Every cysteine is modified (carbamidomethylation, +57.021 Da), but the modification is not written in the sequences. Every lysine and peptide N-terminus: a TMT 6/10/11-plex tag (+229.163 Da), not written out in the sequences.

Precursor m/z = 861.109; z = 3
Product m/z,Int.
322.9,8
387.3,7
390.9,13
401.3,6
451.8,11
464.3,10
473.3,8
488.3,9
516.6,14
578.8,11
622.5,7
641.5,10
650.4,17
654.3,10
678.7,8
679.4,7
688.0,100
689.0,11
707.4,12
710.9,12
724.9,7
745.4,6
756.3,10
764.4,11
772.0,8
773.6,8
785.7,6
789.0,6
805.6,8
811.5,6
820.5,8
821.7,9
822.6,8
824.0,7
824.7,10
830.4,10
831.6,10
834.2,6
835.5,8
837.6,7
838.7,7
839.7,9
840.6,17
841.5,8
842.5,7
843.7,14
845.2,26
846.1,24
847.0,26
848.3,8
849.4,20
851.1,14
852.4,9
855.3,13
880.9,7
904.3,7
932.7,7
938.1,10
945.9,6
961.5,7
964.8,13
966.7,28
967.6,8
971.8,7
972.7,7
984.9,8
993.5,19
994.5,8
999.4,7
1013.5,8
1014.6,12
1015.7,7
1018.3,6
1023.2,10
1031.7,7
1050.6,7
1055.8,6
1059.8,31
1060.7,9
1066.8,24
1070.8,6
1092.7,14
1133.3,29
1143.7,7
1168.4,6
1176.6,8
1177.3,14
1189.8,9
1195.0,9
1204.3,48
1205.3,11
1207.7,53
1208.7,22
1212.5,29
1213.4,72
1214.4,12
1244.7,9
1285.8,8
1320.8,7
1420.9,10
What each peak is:
- y5²⁺, 322.9
- y6, 773.6
- y6²⁺, 387.3
- y7²⁺, 451.8
- y8, 1031.7
- y8²⁺, 516.6
- y11²⁺, 688.0
- y12²⁺, 745.4
- y16²⁺, 938.1
- y17²⁺, 966.7
- y18²⁺, 1059.8
- y19²⁺, 1133.3
- b2, 464.3
- b3, 650.4
- b4, 707.4
- b5, 764.4
- b7, 993.5
- b8, 1092.7
- b9, 1207.7
- b10, 1320.8
- b13²⁺, 840.6
- b19²⁺, 1204.3
- y3-NH3, 401.3
- y8-H2O, 1013.5
- y8-NH3, 1014.6
- b13-H2O²⁺, 831.6
- prec-H2O³⁺, 855.3
- b7 iso1, 994.5
- y8-NH3 iso1, 1015.7
- b9 iso1, 1208.7
Likeliest peptide: SFWGGTQVDLTEEEELLSRR, very strong
Explained intensity: 42%
Bonds covered: 14 of 19
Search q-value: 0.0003

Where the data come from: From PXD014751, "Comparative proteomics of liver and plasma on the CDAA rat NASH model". Taxon: Rattus norvegicus. Recorded for this sample: strain: Han Wistar (RjHan:WI); time: 12 weeks on diet; diet: CDAA and CSAA animals mixed in one TMT plex. Peptides were generated by digestion with trypsin. Fragmentation by CID; spectra measured on Orbitrap Fusion Lumos. Fragment m/z values are accurate only to about 0.5.